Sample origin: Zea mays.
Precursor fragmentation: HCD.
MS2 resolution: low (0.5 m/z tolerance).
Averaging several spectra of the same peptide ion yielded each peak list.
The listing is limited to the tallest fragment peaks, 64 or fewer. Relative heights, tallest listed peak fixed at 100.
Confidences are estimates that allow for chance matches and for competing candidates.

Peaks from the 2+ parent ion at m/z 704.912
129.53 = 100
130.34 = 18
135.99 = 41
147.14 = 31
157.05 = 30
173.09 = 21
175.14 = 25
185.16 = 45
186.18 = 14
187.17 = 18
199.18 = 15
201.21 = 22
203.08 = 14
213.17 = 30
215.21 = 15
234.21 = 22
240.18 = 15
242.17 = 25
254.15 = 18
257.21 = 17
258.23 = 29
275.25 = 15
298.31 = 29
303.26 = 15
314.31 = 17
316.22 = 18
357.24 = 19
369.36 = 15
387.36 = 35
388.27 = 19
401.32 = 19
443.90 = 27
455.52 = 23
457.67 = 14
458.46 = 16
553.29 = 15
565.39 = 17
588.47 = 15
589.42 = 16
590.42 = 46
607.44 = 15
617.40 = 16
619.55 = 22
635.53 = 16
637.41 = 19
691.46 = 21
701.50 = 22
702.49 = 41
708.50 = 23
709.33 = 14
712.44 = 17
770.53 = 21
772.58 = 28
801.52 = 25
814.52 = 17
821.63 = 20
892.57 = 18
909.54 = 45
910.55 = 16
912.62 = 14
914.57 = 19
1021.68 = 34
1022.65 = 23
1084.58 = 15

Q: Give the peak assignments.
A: [(147.14, "y1 +K"), (275.25, "y2 +Q"), (588.47, "y5 +AEI"), (701.50, "y6 +I"), (772.58, "y7 +A"), (909.54, "y8 +H"), (455.52, "y8++"), (1022.65, "y9 +L"), (203.08, "b2 +TT"), (316.22, "b3 +L"), (387.36, "b4 +A"), (637.41, "b6 +LH"), (708.50, "b7 +A"), (821.63, "b8 +I"), (892.57, "b9 +A"), (1021.68, "b10 +E"), (257.21, "y2-H2O"), (258.23, "y2-NH3"), (185.16, "b2-H2O"), (298.31, "b3-H2O"), (369.36, "b4-H2O"), (175.14, "a2"), (910.55, "y8 13C")]

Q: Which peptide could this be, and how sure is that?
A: TTLALHAIAEIQK (prob. 0.99)